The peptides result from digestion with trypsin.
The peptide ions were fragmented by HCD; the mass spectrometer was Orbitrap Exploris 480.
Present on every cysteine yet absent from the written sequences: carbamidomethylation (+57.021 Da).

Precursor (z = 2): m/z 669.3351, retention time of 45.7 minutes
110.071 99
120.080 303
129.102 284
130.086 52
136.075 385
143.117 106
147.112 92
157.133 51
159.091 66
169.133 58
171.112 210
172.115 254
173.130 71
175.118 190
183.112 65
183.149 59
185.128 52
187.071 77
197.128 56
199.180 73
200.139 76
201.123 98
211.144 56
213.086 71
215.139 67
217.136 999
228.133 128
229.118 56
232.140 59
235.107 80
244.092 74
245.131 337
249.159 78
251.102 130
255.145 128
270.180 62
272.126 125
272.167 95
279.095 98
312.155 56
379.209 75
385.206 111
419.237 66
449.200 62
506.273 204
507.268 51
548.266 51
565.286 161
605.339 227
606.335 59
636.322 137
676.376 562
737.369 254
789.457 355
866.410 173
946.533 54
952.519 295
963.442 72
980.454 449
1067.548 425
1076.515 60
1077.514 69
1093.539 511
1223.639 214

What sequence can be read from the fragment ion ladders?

The precursor ion at m/z 669.3351 carries charge 2+, so its neutral mass is 1336.656 Da.

y-ion ladder, read starting at the C-terminus, from H2O plus a proton (19.018):
y1 175.118: +156.100 = R
y2 232.140: +57.022 = G
y3 379.209: +147.069 = F
y4 565.286: +186.077 = W
y5 636.322: +71.036 = A
y6 737.369: +101.047 = T
y7 866.410: +129.041 = E
y8 980.454: +114.044 = N
y9 1093.539: +113.085 = L/I
Gap from the last y ion to MH+: 244.12 = a gap that may be F + P, or L/I + M (this step gives no order)

The steps fix (244.12 Da)LNETAWFGR, where a mass stands for residues that they leave open. L stands for leucine or isoleucine, which have the same mass.

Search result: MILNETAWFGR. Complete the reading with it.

MI accounts for the 244.12 gap (calc. 244.125).
Its calculated mass is 1336.660 Da, and the precursor gives 1336.656.

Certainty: 0.99
Identified fragments: 120.080 -> imm. F; 159.091 -> imm. W; 175.118 -> y1; 217.136 -> a2; 232.140 -> y2; 245.131 -> b2; 379.209 -> y3; 548.266 -> y4-NH3; 565.286 -> y4; 636.322 -> y5; 737.369 -> y6; 866.410 -> y7; 980.454 -> y8; 1076.515 -> y9-NH3; 1077.514 -> y9-NH3 isotope; 1093.539 -> y9
Likely co-fragmented peptide: IGVDYLAVSFPR (2+), giving 171.112 -> b2; 270.180 -> b3; 385.206 -> b4; 419.237 -> y3; 506.273 -> y4; 605.339 -> y5; 676.376 -> y6; 789.457 -> y7; 952.519 -> y8; 1067.548 -> y9; 1223.639 -> y11